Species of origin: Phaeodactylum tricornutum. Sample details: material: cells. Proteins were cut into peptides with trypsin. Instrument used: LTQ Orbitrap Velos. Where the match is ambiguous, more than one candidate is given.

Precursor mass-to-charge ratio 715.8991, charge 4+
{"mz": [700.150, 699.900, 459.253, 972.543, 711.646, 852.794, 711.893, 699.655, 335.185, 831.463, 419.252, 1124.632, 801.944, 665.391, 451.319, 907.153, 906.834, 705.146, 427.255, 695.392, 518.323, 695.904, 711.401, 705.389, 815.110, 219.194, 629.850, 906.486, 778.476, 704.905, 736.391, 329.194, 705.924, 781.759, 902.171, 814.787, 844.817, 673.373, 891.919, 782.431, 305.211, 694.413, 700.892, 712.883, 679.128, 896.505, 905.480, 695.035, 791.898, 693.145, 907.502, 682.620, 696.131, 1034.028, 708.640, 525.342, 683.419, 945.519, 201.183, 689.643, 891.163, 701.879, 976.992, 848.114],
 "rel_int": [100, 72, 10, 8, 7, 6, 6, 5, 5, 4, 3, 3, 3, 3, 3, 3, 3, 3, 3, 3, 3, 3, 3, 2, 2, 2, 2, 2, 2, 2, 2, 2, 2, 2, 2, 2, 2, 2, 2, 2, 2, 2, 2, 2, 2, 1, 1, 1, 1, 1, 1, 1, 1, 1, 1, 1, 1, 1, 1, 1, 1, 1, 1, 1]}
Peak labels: cleaved tag at 305.211, y3 at 329.194, b1 at 419.252, y8-CH4SO++ at 427.255, y8++ at 459.253, b2 at 518.323, y11++ at 629.850, b3 at 665.391, y19+++ at 695.035, b10++ at 695.904, precursor-CH4SO++++ at 699.900, precursor-CH4SO++++ iso1 at 700.150, precursor-H2O++++ at 711.401, precursor-NH3++++ at 711.646, precursor-NH3++++ iso1 at 711.893, b4 at 778.476, y21+++ at 781.759, b12++ at 801.944, y22+++ at 814.787, b20+++ at 844.817, b15++ at 972.543, y18-NH3++ at 976.992
ID: [iTRAQ8plex]-NVFIIGATNRPDIIDTALM[Oxidation]RPGR
Reliability: 90%
Not ruled out: none
Mods: an iTRAQ 8-plex tag on the N-terminus and oxidation on M19
Elemental formula: C118[13C]7H210N37[15N]O36S
Monoisotopic mass: 2859.5696 Da
Error: -0.8 ppm
Intensity explained: 73%
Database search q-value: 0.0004
Protein match: Cell division cycle protein 48 (hCdc48, B5Y3R0)
Protein positions: 613-635
Measured neutral mass: 2859.567 Da